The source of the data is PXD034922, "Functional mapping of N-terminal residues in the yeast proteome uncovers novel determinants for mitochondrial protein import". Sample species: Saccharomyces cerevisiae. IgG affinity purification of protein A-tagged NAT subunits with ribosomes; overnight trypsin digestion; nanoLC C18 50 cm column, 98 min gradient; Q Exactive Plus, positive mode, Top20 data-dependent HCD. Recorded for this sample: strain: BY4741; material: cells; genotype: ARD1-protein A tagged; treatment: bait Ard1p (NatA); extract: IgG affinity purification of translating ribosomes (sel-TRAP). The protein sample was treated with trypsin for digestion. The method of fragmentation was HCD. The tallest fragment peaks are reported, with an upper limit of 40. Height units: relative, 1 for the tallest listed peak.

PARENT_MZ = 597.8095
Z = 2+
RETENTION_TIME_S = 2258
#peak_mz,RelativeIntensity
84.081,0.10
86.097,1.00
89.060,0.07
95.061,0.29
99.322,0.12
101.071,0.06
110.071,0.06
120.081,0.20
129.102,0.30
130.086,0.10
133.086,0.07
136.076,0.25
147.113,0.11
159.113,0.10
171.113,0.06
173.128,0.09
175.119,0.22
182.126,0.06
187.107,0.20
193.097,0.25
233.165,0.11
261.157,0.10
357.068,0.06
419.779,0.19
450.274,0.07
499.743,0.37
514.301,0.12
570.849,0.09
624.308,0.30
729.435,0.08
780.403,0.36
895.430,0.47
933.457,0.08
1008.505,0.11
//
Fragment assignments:
| m/z | ion |
|---|---|
| 86.097 | Imm-L/I |
| 120.081 | Imm-F |
| 159.113 | a2 |
| 175.119 | y1 |
| 187.107 | b2 |
| 624.308 | y5 |
| 780.403 | y7 |
| 895.430 | y8 |
| 1008.505 | y9 |
Best candidate: VSIDGVSTFNR
How sure: secure
Mods: none; Elemental formula: C51H83N15O18; Calculated mass: 1193.6041 Da; Precursor mass error: +0.3 ppm; Cleavages seen: 5 of 10; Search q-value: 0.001; Taxon: Saccharomyces cerevisiae; Precursor neutral mass: 1193.604 Da